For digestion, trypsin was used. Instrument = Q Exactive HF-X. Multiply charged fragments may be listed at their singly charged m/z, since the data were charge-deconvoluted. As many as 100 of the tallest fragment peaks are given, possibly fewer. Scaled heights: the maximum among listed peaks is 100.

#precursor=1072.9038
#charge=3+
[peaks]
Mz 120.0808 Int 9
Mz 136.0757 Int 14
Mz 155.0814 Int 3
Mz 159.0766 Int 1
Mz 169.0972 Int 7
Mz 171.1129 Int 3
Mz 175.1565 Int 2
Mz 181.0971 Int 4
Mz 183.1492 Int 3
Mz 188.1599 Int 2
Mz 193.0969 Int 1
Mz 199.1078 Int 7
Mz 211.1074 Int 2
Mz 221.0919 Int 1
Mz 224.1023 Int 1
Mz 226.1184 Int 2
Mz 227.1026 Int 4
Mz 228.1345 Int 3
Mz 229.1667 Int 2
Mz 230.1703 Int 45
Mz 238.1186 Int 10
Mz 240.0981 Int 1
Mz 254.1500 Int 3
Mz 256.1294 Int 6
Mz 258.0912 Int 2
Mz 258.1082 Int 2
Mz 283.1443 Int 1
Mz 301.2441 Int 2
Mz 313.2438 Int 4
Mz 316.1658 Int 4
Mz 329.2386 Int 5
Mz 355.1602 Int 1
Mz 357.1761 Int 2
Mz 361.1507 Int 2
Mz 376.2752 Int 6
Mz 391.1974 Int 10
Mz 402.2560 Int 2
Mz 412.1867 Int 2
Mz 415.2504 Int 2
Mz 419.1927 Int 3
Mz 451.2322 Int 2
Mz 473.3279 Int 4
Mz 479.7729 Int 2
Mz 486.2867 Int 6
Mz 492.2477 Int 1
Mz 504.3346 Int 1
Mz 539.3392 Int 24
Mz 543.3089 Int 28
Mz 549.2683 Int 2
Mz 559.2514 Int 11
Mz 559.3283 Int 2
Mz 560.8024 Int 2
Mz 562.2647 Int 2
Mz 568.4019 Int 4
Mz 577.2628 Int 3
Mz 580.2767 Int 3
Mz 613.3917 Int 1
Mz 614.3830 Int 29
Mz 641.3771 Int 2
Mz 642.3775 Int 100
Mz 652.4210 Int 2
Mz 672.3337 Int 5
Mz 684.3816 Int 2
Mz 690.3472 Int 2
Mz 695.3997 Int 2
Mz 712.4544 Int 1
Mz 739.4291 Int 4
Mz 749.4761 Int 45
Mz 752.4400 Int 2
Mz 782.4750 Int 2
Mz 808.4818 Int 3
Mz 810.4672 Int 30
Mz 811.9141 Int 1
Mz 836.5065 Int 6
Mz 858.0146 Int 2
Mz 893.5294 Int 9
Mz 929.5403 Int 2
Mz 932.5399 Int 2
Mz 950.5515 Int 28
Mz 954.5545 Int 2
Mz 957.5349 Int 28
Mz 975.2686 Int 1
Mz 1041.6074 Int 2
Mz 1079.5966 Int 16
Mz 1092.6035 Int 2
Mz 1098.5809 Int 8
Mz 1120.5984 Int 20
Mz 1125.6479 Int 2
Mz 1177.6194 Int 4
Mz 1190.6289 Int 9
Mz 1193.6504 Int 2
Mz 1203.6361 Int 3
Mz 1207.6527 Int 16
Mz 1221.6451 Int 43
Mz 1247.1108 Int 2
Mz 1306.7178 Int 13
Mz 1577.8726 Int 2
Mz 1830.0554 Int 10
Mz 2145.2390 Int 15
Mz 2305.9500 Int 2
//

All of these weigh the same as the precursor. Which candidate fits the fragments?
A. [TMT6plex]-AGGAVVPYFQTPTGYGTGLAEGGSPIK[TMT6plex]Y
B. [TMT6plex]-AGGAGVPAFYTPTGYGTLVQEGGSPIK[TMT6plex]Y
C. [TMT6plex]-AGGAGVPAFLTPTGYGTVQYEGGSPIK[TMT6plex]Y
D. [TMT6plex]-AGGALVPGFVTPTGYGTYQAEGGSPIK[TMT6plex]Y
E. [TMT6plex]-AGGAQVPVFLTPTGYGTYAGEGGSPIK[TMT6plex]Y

[TMT6plex]-AGGAGVPAFYTPTGYGTLVQEGGSPIK[TMT6plex]Y, listed as B. Matching b and y ions: 9 for A, 19 for B, 14 for C, 9 for D and 11 for E.

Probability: 0.99
Fragment matches: 539.3392 -> y2; 652.4210 -> y3; 749.4761 -> y4; 836.5065 -> y5; 893.5294 -> y6; 950.5515 -> y7; 1079.5966 -> y8; 1207.6527 -> y9; 1306.7178 -> y10; 1577.8726 -> y13; 415.2504 -> b3; 486.2867 -> b4; 543.3089 -> b5; 642.3775 -> b6; 739.4291 -> b7; 810.4672 -> b8; 957.5349 -> b9; 1120.5984 -> b10; 1221.6451 -> b11; 932.5399 -> y7-H2O; 1190.6289 -> y9-NH3; 1203.6361 -> b11-H2O; 614.3830 -> a6; 782.4750 -> a8; 929.5403 -> a9; 1092.6035 -> a10; 1193.6504 -> a11; 159.0766 -> int. TG; 169.0972 -> int. PA; 171.1129 -> int. TP-CO; 181.0971 -> int. TP-H2O; 193.0969 -> int. GY-CO; 199.1078 -> int. TP; 221.0919 -> int. GY; 228.1345 -> int. VQ; 238.1186 -> int. PTG-H2O; 240.0981 -> int. QE-H2O; 254.1500 -> int. GVP; 256.1294 -> int. PTG; 258.1082 -> int. QE; 316.1658 -> int. PAF; 357.1761 -> int. VQE; 412.1867 -> int. FYT; 419.1927 -> int. PTGY; 568.4019 -> int. PIK[TMT6plex]; 577.2628 -> int. PTGYGT; 580.2767 -> int. PAFYT; 120.0808 -> Imm-F; 136.0757 -> Imm-Y; 230.1703 -> whole tag